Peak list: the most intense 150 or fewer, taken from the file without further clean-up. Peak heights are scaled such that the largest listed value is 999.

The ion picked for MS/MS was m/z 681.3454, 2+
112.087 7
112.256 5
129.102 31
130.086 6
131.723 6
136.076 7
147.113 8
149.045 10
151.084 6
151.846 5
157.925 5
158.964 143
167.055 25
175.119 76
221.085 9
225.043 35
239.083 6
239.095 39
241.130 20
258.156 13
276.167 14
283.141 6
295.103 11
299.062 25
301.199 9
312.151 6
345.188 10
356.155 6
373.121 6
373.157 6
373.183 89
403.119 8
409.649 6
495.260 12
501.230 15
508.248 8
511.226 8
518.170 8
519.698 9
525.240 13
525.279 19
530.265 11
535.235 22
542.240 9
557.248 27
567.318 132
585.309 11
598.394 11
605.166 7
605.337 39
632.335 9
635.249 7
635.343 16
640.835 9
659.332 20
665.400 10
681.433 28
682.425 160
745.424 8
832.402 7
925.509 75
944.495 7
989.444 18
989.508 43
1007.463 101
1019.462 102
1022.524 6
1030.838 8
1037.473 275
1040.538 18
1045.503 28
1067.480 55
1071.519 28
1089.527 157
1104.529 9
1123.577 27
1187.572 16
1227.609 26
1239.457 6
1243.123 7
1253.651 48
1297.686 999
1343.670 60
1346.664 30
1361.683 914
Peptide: TRDPM[Oxidation]LTLQDR
ID confidence: probable, 90%
Mods: oxidation on M5
Elemental formula: C55H96N18O20S
Calculated monoisotopic mass: 1360.6769 Da
Error: -0.5 ppm
Bonds covered: 5 of 10
Source protein: Exosome complex RNA-binding protein (ecr, A0A060HLZ5)
Peak annotations:
  112.087 R-NH3 immonium
  175.119 y(1)
  241.130 b(2)-NH3
  258.156 b(2)
  345.188 a(3)
  356.155 b(3)-NH3
  373.183 b(3)
  495.260 y(8) 2+
  632.335 y(5)
  745.424 y(6)
  925.509 y(8)-CH4SO
  989.508 y(8)
  1040.538 y(9)-CH4SO
  1104.529 y(9)
  1123.577 b(10)-CH4SO
  1187.572 b(10)
  1361.683 precursor

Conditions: Source species: Nitrososphaera viennensis EN76. The study characterises the membrane protein complexes of the ammonia-oxidizing archaeon Nitrososphaera viennensis to determine the subunit composition of the ammonia monooxygenase (AMO) complex. Membrane proteins from bioreactor-grown cells were separated by blue native PAGE, and gel bands were analysed by proteomics. The main AMO band was further resolved by SDS-Tricine-PAGE, and an AmoC band was digested with trypsin, chymotrypsin or GluC to distinguish AmoC homologs. Recorded for this sample: strain: EN76; material: membrane fraction; medium: freshwater medium with ammonium chloride and pyruvate; setting: continuous bioreactor culture; extract: n-dodecyl-beta-D-maltoside solubilised membrane proteins, gel bands. Proteolysis was carried out with trypsin. Spectra from Q Exactive HF. Fragments with a clear isotope pattern were recalculated as singly charged ions.